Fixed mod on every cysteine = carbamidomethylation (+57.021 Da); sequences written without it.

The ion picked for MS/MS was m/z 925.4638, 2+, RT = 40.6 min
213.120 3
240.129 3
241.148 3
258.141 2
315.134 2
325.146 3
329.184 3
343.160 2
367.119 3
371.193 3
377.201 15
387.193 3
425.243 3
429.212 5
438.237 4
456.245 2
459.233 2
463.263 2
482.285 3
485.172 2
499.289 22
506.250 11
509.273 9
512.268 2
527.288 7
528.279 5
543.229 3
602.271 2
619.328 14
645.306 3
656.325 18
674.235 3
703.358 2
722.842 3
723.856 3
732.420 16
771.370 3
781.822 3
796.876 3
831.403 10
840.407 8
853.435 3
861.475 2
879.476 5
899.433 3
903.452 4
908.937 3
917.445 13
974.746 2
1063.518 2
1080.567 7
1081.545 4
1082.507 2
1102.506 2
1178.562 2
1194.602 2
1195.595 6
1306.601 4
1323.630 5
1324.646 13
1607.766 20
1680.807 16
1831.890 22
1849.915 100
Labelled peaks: 377.201: y3 +TEK; 506.250: y4 +E; 619.328: y5 +L; 732.420: y6 +L; 879.476: y7 +F; 1080.567: y9 +SN; 1194.602: y10 +N; 1323.630: y11 +E; 840.407: y15++; 371.193: b4; 527.288: b6 +GV; 656.325: b7 +E; 258.141: y2-H2O; 861.475: y7-H2O; 1063.518: y9-NH3; 1306.601: y11-NH3; 703.358: y12-NH3++; 831.403: y15-H2O++; 509.273: b6-H2O; 499.289: a6; 1849.915: parent; 343.160: internal-VEN
Rank 1: GIAEGVENSNFLLETEK (secure, 99%)
Formula: C80H128N20O30 | Calculated monoisotopic mass: 1848.9105 Da | Precursor mass error: +1.4 ppm | Cleavages seen: 10 of 16 | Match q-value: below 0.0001 | Source protein: Homoserine kinase (thrB, B8H4W6)

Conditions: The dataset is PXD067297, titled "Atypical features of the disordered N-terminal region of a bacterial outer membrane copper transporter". The biological material was derived from Caulobacter vibrioides NA1000. Conditions of this sample: strain: NA1000; medium: PYE. For digestion, trypsin was used. Instrument used: timsTOF Pro.